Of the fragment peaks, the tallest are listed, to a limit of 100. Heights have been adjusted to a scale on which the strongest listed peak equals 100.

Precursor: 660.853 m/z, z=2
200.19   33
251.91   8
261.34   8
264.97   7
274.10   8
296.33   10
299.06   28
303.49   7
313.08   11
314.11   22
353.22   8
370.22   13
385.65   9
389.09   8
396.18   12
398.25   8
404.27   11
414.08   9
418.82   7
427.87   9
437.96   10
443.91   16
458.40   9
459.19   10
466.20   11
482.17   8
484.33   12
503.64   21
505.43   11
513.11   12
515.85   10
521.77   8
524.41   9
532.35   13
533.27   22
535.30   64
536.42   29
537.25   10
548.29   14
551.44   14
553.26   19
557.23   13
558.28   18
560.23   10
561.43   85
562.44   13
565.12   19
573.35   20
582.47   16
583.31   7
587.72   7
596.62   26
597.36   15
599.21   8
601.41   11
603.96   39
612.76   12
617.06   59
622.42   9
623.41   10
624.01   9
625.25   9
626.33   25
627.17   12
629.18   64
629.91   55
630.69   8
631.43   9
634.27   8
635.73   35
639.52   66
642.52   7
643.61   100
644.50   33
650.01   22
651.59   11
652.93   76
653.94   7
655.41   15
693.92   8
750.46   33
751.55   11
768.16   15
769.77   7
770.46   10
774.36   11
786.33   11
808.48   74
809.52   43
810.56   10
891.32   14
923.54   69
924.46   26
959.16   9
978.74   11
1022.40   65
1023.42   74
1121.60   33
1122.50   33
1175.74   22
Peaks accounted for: 535.30 -> y4; 808.48 -> y7 +GSE; 923.54 -> y8 +D; 1022.40 -> y9 +V; 1121.60 -> y10 +V; 561.43 -> y10^2+; 200.19 -> b2 +AQ; 299.06 -> b3 +V; 398.25 -> b4 +V; 513.11 -> b5 +D; 786.33 -> b8 +GSE; 587.72 -> b11^2+ +PYK; 553.26 -> b6-NH3; 370.22 -> a4; 536.42 -> y4 13C; 809.52 -> y7 13C; 924.46 -> y8 13C
Matches:
1. AQVVDGSEPYKK (0.99)
PTMs: none
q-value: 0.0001
Observed mass: 1319.691 Da

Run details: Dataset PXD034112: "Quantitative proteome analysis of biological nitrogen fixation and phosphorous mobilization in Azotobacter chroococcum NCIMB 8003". The peptides come from proteins digested with trypsin. Precursors were fragmented using CID; instrument: Orbitrap Fusion. Expect fragment mass errors of up to 0.5 m/z.